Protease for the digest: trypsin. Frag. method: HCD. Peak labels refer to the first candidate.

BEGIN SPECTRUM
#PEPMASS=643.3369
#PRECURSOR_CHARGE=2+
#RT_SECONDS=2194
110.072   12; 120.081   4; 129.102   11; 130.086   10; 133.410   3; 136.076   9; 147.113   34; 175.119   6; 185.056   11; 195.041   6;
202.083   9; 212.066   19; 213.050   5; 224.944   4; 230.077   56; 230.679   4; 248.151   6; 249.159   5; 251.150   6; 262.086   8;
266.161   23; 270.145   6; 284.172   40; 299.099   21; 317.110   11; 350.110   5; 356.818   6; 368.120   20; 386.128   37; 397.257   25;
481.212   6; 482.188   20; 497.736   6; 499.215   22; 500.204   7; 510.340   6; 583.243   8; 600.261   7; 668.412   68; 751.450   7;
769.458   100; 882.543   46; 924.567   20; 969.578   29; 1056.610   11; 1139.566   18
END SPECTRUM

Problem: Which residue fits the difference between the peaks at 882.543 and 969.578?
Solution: The match is serine (S): gap 87.035, residue mass 87.032.

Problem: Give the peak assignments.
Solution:
147.113 y1+
284.172 y2+
397.257 y3+
510.340 y4+
668.412 y6+
769.458 y7+
882.543 y8+
969.578 y9+
1056.610 y10+
230.077 b2+
317.110 b3+
1139.566 b11+
129.102 y1-H2O+
130.086 y1-NH3+
266.161 y2-H2O+
751.450 y7-H2O+
212.066 b2-H2O+
213.050 b2-NH3+
299.099 b3-H2O+
386.128 b4-H2O+
499.215 b5-H2O+
500.204 b5-NH3+
600.261 b6-H2O+
202.083 a2+
251.150 int(LH)
110.072 imm H

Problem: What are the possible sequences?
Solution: DNSSLTGTLLHK, 0.90

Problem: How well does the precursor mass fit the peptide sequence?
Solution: The m/z should be 643.3410 in theory, so the error is -6.3 ppm.